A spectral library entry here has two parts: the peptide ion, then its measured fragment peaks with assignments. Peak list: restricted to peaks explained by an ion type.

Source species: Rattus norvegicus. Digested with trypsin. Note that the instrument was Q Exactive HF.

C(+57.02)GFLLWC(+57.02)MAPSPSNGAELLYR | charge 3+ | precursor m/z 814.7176
120.081,46.8 Imm-F
136.076,14.7 Imm-Y
157.097,21.1 internal-PS-28
159.092,21.6 Imm-W
175.119,17.7 y1
185.092,19.3 internal-PS
365.128,32.6 b3
478.212,13.1 b4
564.351,13.5 y4
591.297,23.4 b5
693.393,13.3 y5
764.431,10.2 y6
777.375,13.8 b6
821.453,30.4 y7
935.495,24.2 y8
937.406,13.0 b7
1022.527,36.2 y9
1102.557,10.5 y10-17
1119.580,80.6 y10
1206.611,21.0 y11
1285.646,18.4 y12-18
1303.666,100.0 y12
1374.702,11.0 y13
Chance of being right: 99%

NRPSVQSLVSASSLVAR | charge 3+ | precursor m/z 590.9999
175.119,11.9 y1
271.151,6.8 b2
455.236,6.9 b4
458.308,6.3 y4
526.310,10.4 a5
545.342,12.4 y5
554.306,20.7 b5
632.373,35.1 y6
682.363,23.7 b6
703.409,25.9 y7
741.400,14.8 a7
751.384,58.7 b7-18
769.394,59.9 b7
772.430,7.3 y8-18
790.441,100.0 y8
854.484,30.0 a8
864.468,6.3 b8-18
882.478,43.8 b8
889.509,44.9 y9
953.554,7.6 a9
981.547,6.1 b9
1089.626,9.3 y11
Chance of being right: 99%

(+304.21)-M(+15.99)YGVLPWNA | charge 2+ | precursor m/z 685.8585
136.076,6.4 Imm-Y
159.092,12.4 Imm-W
187.071,9.6 y2-17
204.098,11.0 y2
256.144,48.7 internal-PW-28
284.139,54.7 internal-PW
301.130,7.4 internal-WN
305.214,3.3 intact tag
373.151,8.8 y3-17
390.177,6.5 y3
398.182,20.1 internal-PWN
452.250,18.0 b1
470.203,10.7 y4-17
487.230,20.2 y4
551.314,4.7 b2-64
587.318,4.9 a2
608.336,19.4 b3-64
615.313,7.6 b2
672.335,57.2 b3
707.405,55.3 b4-64
743.408,32.0 a4
771.403,100.0 b4
820.489,43.3 b5-64
856.492,11.0 a5
884.487,61.7 b5
Chance of being right: 99%

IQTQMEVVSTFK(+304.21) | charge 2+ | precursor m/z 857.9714
212.103,6.5 internal-QT-18
225.123,6.7 b2-17
230.113,22.6 internal-QT
242.150,27.8 b2
261.090,9.9 internal-ME
305.214,5.8 intact tag
325.187,7.6 b3-18
340.161,4.3 internal-QTQ-18
343.197,8.2 b3
358.172,5.3 internal-QTQ
389.149,5.8 internal-QME
451.320,36.5 y1
453.245,4.2 b4-18
471.256,4.2 b4
488.214,6.5 internal-QMEV
490.196,11.5 internal-TQME
598.388,37.3 y2
699.436,32.2 y3
731.339,4.4 b6
768.458,5.9 y4-18
786.468,100.0 y4
867.525,4.0 y5-18
885.536,72.0 y5
984.604,29.2 y6
1095.636,4.8 y7-18
1113.647,22.9 y7
1244.689,15.6 y8
1473.795,4.9 y10
Chance of being right: 99%